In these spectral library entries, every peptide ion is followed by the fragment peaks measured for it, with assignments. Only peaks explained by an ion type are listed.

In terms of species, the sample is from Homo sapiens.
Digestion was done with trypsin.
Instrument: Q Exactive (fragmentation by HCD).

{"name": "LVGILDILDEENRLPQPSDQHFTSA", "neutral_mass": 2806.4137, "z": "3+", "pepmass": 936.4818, "ions": [[110.071, 105, "Imm-H"], [120.081, 246, "Imm-F"], [143.117, 205, "int. GI-CO"], [171.112, 87, "int. GI"], [185.164, 1000, "a2"], [213.159, 542, "b2"], [227.174, 57, "int. IL"], [270.180, 714, "b3"], [284.196, 101, "int. GIL"], [342.202, 67, "int. ILD"], [355.269, 429, "a4"], [383.265, 263, "b4"], [399.222, 130, "int. GILD"], [562.260, 93, "y5"], [611.377, 95, "b6"], [690.319, 100, "y6"], [985.942, 161, "y17++"], [989.428, 323, "y9"], [1042.484, 264, "y18++"], [1099.025, 167, "y19++"], [1156.541, 295, "y20++"], [1213.085, 400, "y21++"], [1214.536, 228, "y11"], [1298.142, 359, "y23++"]]}
Confidence: 99%

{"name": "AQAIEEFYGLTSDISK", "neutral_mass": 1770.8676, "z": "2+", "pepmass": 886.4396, "ions": [[101.071, 51, "Imm-Q"], [120.081, 55, "Imm-F"], [129.102, 58, "y1-H2O"], [136.075, 57, "Imm-Y"], [147.112, 61, "y1"], [157.133, 88, "int. AI-CO"], [172.107, 35, "a2"], [183.076, 194, "b2-NH3"], [185.128, 99, "int. AI"], [200.102, 827, "b2"], [215.138, 23, "int. LT"], [234.144, 155, "y2"], [243.132, 42, "int. IE"], [254.113, 49, "b3-NH3"], [259.091, 44, "int. EE"], [271.139, 1000, "b3"], [296.159, 30, "int. AIE-H2O"], [311.135, 36, "int. FY"], [313.186, 38, "int. QAI"], [314.169, 51, "int. AIE"], [347.228, 63, "y3"], [356.228, 129, "a4"], [367.197, 23, "b4-NH3"], [372.175, 33, "int. IEE"], [384.223, 118, "b4"], [406.159, 28, "int. EEF"], [443.212, 45, "int. AIEE"], [462.254, 59, "y4"], [513.265, 58, "b5"], [549.286, 118, "y5"], [642.311, 43, "b6"], [650.333, 199, "y6"], [763.417, 71, "y7"], [789.371, 31, "b7"], [820.438, 356, "y8"], [983.500, 278, "y9"], [1130.569, 222, "y10"], [1241.602, 33, "y11-H2O"], [1259.613, 211, "y11"], [1370.646, 57, "y12-H2O"], [1388.655, 335, "y12"], [1501.737, 116, "y13"], [1572.775, 127, "y14"]]}
Confidence: 99%

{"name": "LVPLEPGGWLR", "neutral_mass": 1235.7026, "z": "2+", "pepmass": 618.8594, "ions": [[102.055, 78, "Imm-E"], [159.093, 29, "Imm-W"], [175.119, 130, "y1"], [183.149, 600, "int. PL-CO"], [185.164, 346, "a2"], [197.128, 22, "int. VP"], [211.143, 569, "int. PL"], [213.159, 119, "b2"], [215.138, 48, "int. LE-CO"], [243.132, 46, "int. LE"], [288.202, 40, "y2"], [340.186, 473, "int. PLE"], [343.193, 61, "y6++"], [512.781, 448, "y9++"], [588.322, 59, "y5"], [685.376, 1000, "y6"], [796.410, 38, "y7-H2O"], [814.417, 392, "y7"], [927.503, 143, "y8"], [1024.553, 315, "y9"]]}
Confidence: 99%

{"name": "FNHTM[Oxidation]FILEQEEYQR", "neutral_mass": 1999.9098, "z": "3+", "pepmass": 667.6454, "ions": [[101.071, 151, "Imm-Q"], [102.055, 176, "Imm-E"], [110.071, 140, "Imm-H"], [120.081, 1000, "Imm-F"], [136.075, 218, "Imm-Y"], [175.118, 286, "y1"], [303.176, 123, "y2"], [417.690, 90, "y6-H2O++"], [466.239, 220, "y3"], [595.281, 271, "y4"], [647.257, 144, "b5"], [724.323, 295, "y5"], [766.332, 64, "a6"], [794.326, 256, "b6"], [835.353, 128, "y6-NH3"], [852.381, 302, "y6"], [907.409, 193, "b7"], [963.413, 71, "y7-H2O"], [981.424, 249, "y7"], [1020.493, 67, "b8"], [1094.510, 181, "y8"]]}
Confidence: 99%